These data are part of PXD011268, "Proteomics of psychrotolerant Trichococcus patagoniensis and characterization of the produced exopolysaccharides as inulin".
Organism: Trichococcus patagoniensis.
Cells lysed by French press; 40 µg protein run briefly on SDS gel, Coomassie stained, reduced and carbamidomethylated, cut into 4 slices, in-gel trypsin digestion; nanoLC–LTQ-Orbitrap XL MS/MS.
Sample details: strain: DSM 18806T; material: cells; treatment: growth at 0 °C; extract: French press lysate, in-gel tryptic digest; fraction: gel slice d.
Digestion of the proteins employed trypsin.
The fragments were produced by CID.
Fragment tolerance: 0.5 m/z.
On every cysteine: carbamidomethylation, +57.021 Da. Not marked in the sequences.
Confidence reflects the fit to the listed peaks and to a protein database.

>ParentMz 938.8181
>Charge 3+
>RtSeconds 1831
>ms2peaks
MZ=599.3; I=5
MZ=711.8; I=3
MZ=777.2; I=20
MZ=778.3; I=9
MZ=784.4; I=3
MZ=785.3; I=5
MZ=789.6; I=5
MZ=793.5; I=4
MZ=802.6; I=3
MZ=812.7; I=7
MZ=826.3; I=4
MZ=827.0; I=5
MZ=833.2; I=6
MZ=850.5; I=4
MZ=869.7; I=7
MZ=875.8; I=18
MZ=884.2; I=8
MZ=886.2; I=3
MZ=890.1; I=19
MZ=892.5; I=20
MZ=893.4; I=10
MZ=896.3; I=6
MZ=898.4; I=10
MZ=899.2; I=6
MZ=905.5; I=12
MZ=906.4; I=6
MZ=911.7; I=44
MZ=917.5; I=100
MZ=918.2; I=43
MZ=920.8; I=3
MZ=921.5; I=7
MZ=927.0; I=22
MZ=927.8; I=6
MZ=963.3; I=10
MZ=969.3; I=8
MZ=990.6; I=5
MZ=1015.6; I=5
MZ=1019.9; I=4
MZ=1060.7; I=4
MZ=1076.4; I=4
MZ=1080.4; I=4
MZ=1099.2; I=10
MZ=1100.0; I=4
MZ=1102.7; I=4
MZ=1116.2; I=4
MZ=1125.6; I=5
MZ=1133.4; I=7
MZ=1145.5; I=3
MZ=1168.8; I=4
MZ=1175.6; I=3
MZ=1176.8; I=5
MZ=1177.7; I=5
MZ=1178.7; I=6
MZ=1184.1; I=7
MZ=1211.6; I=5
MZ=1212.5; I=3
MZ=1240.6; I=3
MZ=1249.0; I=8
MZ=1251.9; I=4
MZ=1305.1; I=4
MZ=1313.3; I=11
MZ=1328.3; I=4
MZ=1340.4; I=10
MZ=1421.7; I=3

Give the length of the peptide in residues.
Length: 23 residues.

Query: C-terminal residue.
The residue is lysine (K).

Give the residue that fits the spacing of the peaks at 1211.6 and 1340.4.
Observed difference: 128.8. Matching residue: glutamate (E). Residue mass: 129.0.

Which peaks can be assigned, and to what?
785.3: y(6) | 898.4: y(7) | 969.3: y(8) | 1211.6: y(10) | 1340.4: y(11) | 784.4: y(13)²⁺ | 963.3: y(16)²⁺ | 1076.4: y(18)²⁺ | 1133.4: y(19)²⁺ | 1184.1: y(20)²⁺ | 1313.3: y(22)²⁺ | 875.8: y(22)³⁺ | 777.2: b(6) | 1099.2: b(18)-H2O²⁺ | 778.3: b(6) M+1 | 899.2: y(7) M+1 | 1212.5: y(10) M+1

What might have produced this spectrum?
[+42.0106]-M[+15.9949]EETNNIKQTKVENQALWHTLTK 99%

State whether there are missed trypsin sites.
Cleavage was missed after K8 and K11, for a total of 2.

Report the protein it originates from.
Putative membrane-anchored protein (C8U37_1138, A0A2T5III2), residues 1 to 23.

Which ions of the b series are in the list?
b6.